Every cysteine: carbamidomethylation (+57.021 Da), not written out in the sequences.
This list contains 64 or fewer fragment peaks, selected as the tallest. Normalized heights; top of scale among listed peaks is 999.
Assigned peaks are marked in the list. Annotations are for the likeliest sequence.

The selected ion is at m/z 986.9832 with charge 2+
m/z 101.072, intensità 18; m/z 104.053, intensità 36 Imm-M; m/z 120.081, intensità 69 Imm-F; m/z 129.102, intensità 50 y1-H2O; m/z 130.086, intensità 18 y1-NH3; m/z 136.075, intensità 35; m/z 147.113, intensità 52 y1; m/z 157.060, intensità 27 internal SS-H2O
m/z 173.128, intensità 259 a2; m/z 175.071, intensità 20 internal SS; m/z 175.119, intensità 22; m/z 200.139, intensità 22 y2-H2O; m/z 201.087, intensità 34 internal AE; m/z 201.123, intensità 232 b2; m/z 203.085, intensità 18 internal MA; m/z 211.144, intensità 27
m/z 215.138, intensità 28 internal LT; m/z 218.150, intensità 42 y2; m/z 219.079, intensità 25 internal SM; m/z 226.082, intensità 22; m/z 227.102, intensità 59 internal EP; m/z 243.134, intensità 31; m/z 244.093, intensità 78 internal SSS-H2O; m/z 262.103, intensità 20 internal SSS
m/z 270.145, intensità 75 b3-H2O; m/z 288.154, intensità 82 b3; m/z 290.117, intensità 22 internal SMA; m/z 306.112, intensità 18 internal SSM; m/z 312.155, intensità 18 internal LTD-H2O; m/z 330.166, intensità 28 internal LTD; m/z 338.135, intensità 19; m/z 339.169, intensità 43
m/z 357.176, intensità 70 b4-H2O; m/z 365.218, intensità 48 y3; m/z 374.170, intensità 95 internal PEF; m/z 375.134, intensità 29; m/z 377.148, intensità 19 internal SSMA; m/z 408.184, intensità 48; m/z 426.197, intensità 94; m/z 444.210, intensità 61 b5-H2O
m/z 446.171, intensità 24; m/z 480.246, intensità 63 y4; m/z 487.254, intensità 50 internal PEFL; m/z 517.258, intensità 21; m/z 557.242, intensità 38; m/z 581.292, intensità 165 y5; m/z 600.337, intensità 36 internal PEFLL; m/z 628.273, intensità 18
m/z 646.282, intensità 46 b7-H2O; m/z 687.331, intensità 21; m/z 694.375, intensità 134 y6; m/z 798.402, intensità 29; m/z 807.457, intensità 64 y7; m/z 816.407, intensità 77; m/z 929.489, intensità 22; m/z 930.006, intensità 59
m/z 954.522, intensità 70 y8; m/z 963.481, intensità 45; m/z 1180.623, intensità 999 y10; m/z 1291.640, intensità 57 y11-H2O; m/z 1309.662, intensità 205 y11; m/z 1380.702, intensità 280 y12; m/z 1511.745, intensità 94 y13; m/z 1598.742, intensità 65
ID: SLSSSMAEPEFLLTDFAK (confidence 0.99)
Modified residues: none | Molecular formula: C88H137N19O30S | Explained intensity: 83% | Bond coverage: 14 of 17 | Protein's organism: Danio rerio | Observed mass: 1971.952 Da | Residues whose order the peaks leave open: S1-L2, P9-E10

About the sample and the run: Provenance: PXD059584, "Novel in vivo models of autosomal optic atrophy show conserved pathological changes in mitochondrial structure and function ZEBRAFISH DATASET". The sample is from Danio rerio. Experimental condition: material: larval heads. The protease here was trypsin. The mass spectrometer was Q Exactive. Fragments with a clear isotope pattern were recalculated as singly charged ions.